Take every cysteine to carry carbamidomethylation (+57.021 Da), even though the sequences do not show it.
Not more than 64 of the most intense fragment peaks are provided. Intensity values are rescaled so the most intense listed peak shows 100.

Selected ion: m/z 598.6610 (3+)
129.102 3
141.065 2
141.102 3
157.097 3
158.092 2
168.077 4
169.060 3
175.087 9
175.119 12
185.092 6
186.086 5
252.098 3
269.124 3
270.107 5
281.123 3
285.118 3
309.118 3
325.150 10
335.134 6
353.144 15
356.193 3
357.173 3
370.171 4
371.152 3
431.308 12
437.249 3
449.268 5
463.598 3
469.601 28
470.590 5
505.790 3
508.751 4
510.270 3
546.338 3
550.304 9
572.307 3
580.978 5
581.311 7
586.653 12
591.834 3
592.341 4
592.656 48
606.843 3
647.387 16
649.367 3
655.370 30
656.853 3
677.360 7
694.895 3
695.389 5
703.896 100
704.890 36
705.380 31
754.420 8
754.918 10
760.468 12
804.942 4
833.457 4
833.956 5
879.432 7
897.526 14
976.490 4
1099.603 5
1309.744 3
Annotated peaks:
- a2, 158.092
- b2-H2O, 168.077
- b2-NH3, 169.060
- y1, 175.119
- b2, 186.086
- b3-H2O, 269.124
- b3-NH3, 270.107
- b4-H2O, 370.171
- b4-NH3, 371.152
- y3, 431.308
- y7^2, 449.268
- b9-H2O^2, 508.751
- internal PPIW(ox), 510.270
- y4, 546.338
- y8^2, 550.304
- precursor-H2O^3, 592.656
- y9^2, 606.843
- y5, 647.387
- y10^2, 655.370
- b7-H2O, 677.360
- y11-H2O^2, 694.895
- y11-NH3^2, 695.389
- y11^2, 703.896
- y12^2, 754.420
- y12^2 iso1, 754.918
- y6, 760.468
- y13^2, 804.942
- y14^2, 833.457
- y14^2 iso1, 833.956
- b8-H2O, 879.432
- y7, 897.526
- y8, 1099.603
- y10, 1309.744
Shortlist:
#1 QGTTPPIW(ox)HLTDKKR (highly likely)
Calculated mass: 1792.9584 Da
Precursor mass error: +1.5 ppm
Share of listed intensity explained: 62%
Backbone bonds with an ion: 13 of 14
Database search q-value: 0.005
From protein: Double-stranded RNA-specific adenosine deaminase (ADAR, P55265)
Position in protein: 346-360
Protein's organism: Homo sapiens
Order taken from the database: none

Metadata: Sample from Homo sapiens. Sample details: strain: HEK-293T; material: cells. Cleavage enzyme: trypsin. Fragmentation by HCD; spectra measured on Q Exactive.